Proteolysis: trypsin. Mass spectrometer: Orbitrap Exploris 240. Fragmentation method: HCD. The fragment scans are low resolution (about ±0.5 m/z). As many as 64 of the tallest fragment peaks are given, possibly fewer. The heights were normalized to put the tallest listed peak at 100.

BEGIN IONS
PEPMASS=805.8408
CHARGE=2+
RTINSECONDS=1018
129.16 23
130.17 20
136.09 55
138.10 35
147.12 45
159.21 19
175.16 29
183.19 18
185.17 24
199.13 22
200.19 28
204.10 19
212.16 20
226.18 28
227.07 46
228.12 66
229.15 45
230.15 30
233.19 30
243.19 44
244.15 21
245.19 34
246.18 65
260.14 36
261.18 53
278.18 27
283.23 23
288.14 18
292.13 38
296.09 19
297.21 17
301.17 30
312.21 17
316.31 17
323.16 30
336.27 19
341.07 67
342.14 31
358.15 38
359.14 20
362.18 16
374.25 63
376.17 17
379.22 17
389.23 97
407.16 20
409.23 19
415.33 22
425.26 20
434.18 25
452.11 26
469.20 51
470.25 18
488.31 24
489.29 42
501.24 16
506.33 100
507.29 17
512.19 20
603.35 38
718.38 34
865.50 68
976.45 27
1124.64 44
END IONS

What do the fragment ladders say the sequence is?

The precursor is at m/z 805.8408, its charge is 2+, and its neutral mass is 1609.667 Da.

y ladder (C-terminus first), start = water + proton (19.018):
y1 147.12: +128.10 = K/Q
y2 260.14: +113.02 = L/I
y3 374.25: +114.11 = N
y4 489.29: +115.04 = D
y5 603.35: +114.06 = N
y6 718.38: +115.03 = D
y7 865.50: +147.12 = F
y9 1124.64: +259.14 = a gap (could be C + R, or K/Q + M, in either order)
Last y ion to whole peptide (MH+): 486.03 = a gap, not read here

b series | from N-terminus | start H+ (1.007):
b2 245.19: +244.18 = a gap (could be D + E, or F + P, or L/I + M, or M(+15.99) + P, in either order)
b3 359.14: +113.95 = N

Given the precursor mass, the b ion at 359.14 and the y ion at 1124.64 break bonds that are 127.90 apart: K/Q

The steps fix [244.18]N(K/Q)[259.14]FDNDNL(K/Q), where a mass stands for residues that they leave open. L stands for leucine or isoleucine, which have the same mass.

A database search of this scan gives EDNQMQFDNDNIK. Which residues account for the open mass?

ED weighs 244.070, for the gap of 244.18.
MQ weighs 259.099, for the gap of 259.14.
Calculated mass 1609.668 Da; observed 1609.667 Da.

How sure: 99%
Ions assigned:
129.16 y1-H2O
147.12 y1
227.07 b2-H2O
245.19 b2
260.14 y2
341.07 b3-H2O
359.14 b3
374.25 y3
469.20 b4-H2O
489.29 y4
603.35 y5
718.38 y6
865.50 y7
976.45 y8-NH3
1124.64 y9